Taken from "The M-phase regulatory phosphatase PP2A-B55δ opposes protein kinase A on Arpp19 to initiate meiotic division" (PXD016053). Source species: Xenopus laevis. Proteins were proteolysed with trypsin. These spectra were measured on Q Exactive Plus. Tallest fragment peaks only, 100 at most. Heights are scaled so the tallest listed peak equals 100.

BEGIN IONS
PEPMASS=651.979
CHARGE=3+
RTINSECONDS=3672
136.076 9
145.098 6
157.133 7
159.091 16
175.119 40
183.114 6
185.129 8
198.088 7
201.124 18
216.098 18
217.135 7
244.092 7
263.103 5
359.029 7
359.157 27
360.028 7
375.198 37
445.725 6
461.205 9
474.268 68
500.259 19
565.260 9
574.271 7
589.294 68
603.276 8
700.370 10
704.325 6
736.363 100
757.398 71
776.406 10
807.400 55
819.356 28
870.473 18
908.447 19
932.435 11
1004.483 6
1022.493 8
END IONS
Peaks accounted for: 175.119 y1+ +R, 375.198 y3+ +AE, 474.268 y4+ +V, 589.294 y5+ +D, 736.363 y6+ +F, 807.400 y7+ +A, 908.447 y8+ +T, 1022.493 y9+ +N, 359.157 b3+ +KDD, 603.276 b5+ +PF, 704.325 b6+ +T, 819.356 b7+ +N(deam), 932.435 b8+ +L, 574.271 b10++ +NT, 445.725 y8-H2O++, 1004.483 y9-H2O+, 565.260 b10-H2O++, 198.088 internal NT-H2O, 216.098 internal NT, 263.103 internal FD, 461.205 internal DPFT
Rank 1: KDDPFTN(deam)LNTAFDVAER (prob. 0.98)
Molecular formula: C85H128N22O31
Monoisotopic mass: 1952.9116 Da
Matched intensity: 71%
Backbone bonds with an ion: 12 of 16
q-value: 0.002
Measured neutral mass: 1952.915 Da
Order not shown by the fragments: K1-D3, P4-F5, A15-E16